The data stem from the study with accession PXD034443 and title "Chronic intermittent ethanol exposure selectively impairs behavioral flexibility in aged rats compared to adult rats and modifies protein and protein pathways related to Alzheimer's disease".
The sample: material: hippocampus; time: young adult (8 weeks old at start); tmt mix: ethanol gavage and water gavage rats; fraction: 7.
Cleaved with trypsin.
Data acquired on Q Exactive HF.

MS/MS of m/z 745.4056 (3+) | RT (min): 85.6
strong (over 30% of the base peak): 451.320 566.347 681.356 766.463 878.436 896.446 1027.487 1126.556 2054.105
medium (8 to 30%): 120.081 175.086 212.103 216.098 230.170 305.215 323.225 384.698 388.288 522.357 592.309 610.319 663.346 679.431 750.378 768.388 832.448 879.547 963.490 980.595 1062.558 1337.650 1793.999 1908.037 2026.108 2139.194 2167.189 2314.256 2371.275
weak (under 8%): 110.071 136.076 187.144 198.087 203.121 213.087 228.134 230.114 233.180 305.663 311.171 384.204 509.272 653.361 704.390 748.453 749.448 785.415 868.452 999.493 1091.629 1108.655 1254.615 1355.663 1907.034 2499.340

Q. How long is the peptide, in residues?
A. 15 residues.

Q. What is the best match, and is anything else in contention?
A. [TMTpro]-GM[Oxidation]TASQMVQTLSLDK[TMTpro], probability 99%

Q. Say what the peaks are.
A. 198.087 -> int. SQ-H2O; 212.103 -> int. QT-H2O; 216.098 -> int. SQ; 228.134 -> int. VQ; 230.114 -> int. QT; 305.215 -> whole tag; 451.320 -> y1; 509.272 -> b2; 566.347 -> y2; 592.309 -> b3-H2O; 610.319 -> b3; 653.361 -> a4; 663.346 -> b4-H2O; 679.431 -> y3; 681.356 -> b4; 704.390 -> b5-CH4SO; 748.453 -> y4-H2O; 750.378 -> b5-H2O; 766.463 -> y4; 768.388 -> b5; 832.448 -> b6-CH4SO; 868.452 -> a6; 878.436 -> b6-H2O; 879.547 -> y5; 896.446 -> b6; 963.490 -> b7-CH4SO; 980.595 -> y6; 999.493 -> a7; 1027.487 -> b7; 1062.558 -> b8-CH4SO; 1091.629 -> y7-NH3; 1108.655 -> y7; 1126.556 -> b8; 1254.615 -> b9; 1337.650 -> b10-H2O; 1355.663 -> b10

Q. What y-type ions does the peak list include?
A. y1, y2, y3, y4, y5, y6 and y7.

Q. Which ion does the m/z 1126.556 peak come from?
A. At m/z 1126.556 the ion is b8, which denotes the first 8 residues (GMTASQMV), charge 1+.